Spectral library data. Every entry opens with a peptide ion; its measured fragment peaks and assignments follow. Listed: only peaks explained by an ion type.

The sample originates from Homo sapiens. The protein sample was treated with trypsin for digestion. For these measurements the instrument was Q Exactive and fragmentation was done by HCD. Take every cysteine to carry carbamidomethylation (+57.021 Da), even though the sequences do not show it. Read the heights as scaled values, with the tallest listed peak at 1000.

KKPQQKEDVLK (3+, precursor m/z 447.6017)
129.102 (1000) (b2^2)
147.113 (434) (y1)
542.802 (430) (y9^2)
130.086 (381) (y1-NH3)
226.118 (169) (internal PQ)
606.849 (154) (y10^2)
260.197 (144) (y2)
726.340 (109) (internal PQQKED)
603.332 (107) (y5)
859.485 (104) (y7)
731.426 (98) (y6)
359.265 (98) (y3)
354.176 (93) (internal PQQ)
441.925 (91) (precursor-NH3^3)
240.170 (83) (b2-NH3)
842.460 (65) (y7-NH3)
485.271 (64) (y8-H2O^2)
541.301 (64) (b9^2)
534.291 (63) (y9-NH3^2)
474.291 (61) (y4)
482.274 (59) (internal KPQQ)
598.341 (53) (y10-NH3^2)
485.766 (52) (y8-NH3^2)
344.145 (48) (internal EDV)
483.255 (47) (b8-NH3^2)
Conf.: near certain, 99%

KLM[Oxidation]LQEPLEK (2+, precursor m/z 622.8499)
129.102 (1000) (y1-H2O)
590.849 (403) (precursor-CH4SO^2)
486.292 (398) (y4)
147.113 (368) (y1)
759.405 (278) (b6)
939.514 (245) (y8-CH4SO)
258.145 (212) (y2-H2O)
1003.513 (193) (y8)
130.086 (186) (y1-NH3)
276.155 (161) (y2)
1116.597 (161) (y9)
969.545 (143) (b8)
1052.597 (140) (y9-CH4SO)
614.336 (125) (precursor-NH3^2)
102.055 (120) (Imm-E)
743.391 (106) (y6)
905.541 (105) (b8-CH4SO)
1098.590 (96) (b9)
242.186 (81) (b2)
742.381 (78) (b6-NH3)
Conf.: near certain, 99%

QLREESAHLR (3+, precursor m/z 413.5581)
110.071 (1000) (Imm-H)
175.119 (604) (y1)
407.884 (396) (precursor-NH3^3)
288.203 (378) (y2)
425.261 (374) (y3)
407.554 (333) (precursor-H2O^3)
213.134 (271) (y3^2)
141.066 (205) (internal SA-H2O)
102.055 (193) (Imm-E)
555.804 (169) (y9^2)
112.087 (165) (Imm-R-NH3)
639.310 (154) (b5-NH3)
496.299 (145) (y4)
510.267 (137) (b4-NH3)
159.076 (133) (internal SA)
499.263 (131) (y8^2)
Conf.: near certain, 99%

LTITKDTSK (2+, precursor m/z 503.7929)
679.360 (1000) (y6)
792.444 (770) (y7)
187.144 (719) (a2)
129.102 (586) (y1-H2O)
215.139 (394) (b2)
893.492 (390) (y8)
447.250 (309) (y8^2)
578.313 (252) (y5)
450.219 (252) (y4)
335.192 (235) (y3)
147.112 (207) (y1)
396.726 (187) (y7^2)
Conf.: near certain, 99%